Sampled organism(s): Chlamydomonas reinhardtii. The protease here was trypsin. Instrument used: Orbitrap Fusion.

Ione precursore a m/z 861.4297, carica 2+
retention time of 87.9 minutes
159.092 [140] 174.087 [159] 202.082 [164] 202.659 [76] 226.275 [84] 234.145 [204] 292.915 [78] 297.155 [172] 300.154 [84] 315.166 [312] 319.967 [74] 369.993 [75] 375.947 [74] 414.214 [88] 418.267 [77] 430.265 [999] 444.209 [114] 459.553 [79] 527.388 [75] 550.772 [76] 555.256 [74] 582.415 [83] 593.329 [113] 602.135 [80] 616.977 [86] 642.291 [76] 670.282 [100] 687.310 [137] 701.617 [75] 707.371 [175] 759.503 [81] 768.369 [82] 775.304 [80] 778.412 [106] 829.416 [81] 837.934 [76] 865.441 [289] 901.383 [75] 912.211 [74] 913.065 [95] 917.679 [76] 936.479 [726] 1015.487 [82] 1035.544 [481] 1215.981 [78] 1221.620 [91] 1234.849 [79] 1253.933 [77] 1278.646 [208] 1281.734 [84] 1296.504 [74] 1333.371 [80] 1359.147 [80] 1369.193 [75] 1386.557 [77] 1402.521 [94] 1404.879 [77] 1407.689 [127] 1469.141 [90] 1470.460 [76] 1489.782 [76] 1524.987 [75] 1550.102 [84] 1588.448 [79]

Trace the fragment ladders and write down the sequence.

In neutral form, the 2+ precursor at m/z 861.4297 has a mass of 1720.845 Da.

For the y series, read from the C-terminus and start from water plus a proton (19.018):
y2 234.145: +215.127 = perhaps K + S (order unknown)
y4 430.265: +196.120 = perhaps P + V (order unknown)
y5 593.329: +163.064 = Y
y6 707.371: +114.042 = N
y7 778.412: +71.041 = A
y8 865.441: +87.029 = S
y9 936.479: +71.038 = A
y10 1035.544: +99.065 = V
y11 1221.620: +186.076 = W
y12 1278.646: +57.026 = G
y13 1407.689: +129.043 = E
MH+ - last y ion: 314.16 = perhaps K + W (order unknown)

Take a proton (1.007) as the start and read the b series from the N-terminus:
b2 202.082: +201.075 = perhaps N + S (order unknown)
b3 315.166: +113.084 = L/I
b4 444.209: +129.043 = E
b6 687.310: +243.101 = perhaps D + Q, or E + N, or G + W (order unknown)
b? 1015.487: +328.177 = a gap that this step does not resolve

Reading, N- to C-terminus: [gap 201.075]LEGWVASANY[gap 196.120][gap 215.127] (unresolved stretches are given as masses). Each L may be isoleucine.

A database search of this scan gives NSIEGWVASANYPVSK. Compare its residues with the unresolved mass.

201.075 = NS (calculated 201.075)
196.120 = PV (calculated 196.121)
215.127 = SK (calculated 215.127)
The whole peptide comes to 1720.842 Da, against 1720.845 measured.

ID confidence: firm
Peak identities:
y4	430.27
y9	936.48
y10	1035.54
b3	315.17
y8	865.44
y12	1278.65
y2	234.15
y6	707.37
b3-H2O	297.16
b2	202.08
a2	174.09
imm W	159.09
b6	687.31
y13	1407.69
b4	444.21
y5	593.33
y7	778.41
b6-NH3	670.28
y11	1221.62
internal GWVA	414.21
internal IEG	300.15
b7-H2O	768.37
b10	1015.49